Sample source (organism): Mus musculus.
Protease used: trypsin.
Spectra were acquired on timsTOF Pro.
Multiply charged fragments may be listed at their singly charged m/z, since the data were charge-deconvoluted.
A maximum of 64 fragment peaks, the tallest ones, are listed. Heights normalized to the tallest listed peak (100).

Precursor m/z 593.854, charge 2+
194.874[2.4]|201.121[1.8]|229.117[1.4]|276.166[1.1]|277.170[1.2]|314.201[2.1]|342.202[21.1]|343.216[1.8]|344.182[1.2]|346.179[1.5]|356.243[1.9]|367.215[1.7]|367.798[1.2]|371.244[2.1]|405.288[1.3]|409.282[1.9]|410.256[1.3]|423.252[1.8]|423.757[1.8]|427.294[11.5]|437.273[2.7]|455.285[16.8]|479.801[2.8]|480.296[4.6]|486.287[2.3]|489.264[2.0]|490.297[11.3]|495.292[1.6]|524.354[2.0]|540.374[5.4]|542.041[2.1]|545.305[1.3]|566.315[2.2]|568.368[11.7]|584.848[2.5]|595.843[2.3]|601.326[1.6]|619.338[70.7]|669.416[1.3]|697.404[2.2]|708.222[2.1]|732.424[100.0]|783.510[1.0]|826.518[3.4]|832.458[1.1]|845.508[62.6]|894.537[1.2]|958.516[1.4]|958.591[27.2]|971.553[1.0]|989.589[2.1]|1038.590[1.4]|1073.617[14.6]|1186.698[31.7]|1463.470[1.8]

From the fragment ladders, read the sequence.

Charge 2+ and m/z 593.854 put the neutral mass of the precursor at 1185.693 Da.

y series, reading in from the C-terminus, initial value water plus a proton (19.018):
y2 276.166: +257.148 = a gap that could be E + K, or R + T
y? 490.297: +214.131 = a gap that could be L/I + T
y? 619.338: +129.041 = E
y? 732.424: +113.086 = L/I
y? 845.508: +113.084 = L/I
y? 958.591: +113.083 = L/I
y? 1073.617: +115.026 = D
Interval from the last y ion to the full peptide (MH+): 113.08 = L/I

b-ion series, N-terminus onward, starting at 1.007 (a proton):
b2 229.117: +228.110 = a gap that could be D + L/I, or E + V, or M + P
b3 342.202: +113.085 = L/I
b4 455.285: +113.083 = L/I
b5 568.368: +113.083 = L/I
b6 697.404: +129.036 = E
Beyond the last b ion, up to the whole peptide (MH+, less water): 471.29 = an open gap

Combined: LDLLLE<gap 214.131><gap 257.148>. These steps give only the mass of each gap. Mass does not tell L from I, so L stands for either.

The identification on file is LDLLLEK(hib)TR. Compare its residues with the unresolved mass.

214.131 = K(hib) (calculated 214.132)
257.148 = TR (calculated 257.149)
Whole peptide: calculated 1185.697 Da, measured 1185.693.

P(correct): 90%
Peak labels: y2 at 276.166; y3 at 490.297; y4 at 619.338; y5 at 732.424; y6 at 845.508; y6++ at 423.252; y7 at 958.591; y7++ at 479.801; y8 at 1073.617; b2 at 229.117; b3 at 342.202; b4 at 455.285; b5 at 568.368; b6 at 697.404; y4-H2O at 601.326; b4-H2O at 437.273; a2 at 201.121; a5 at 540.374; a6 at 669.416; prec-H2O++ at 584.848; prec at 1186.698; internal EK(hib) at 344.182; y6++ iso1 at 423.757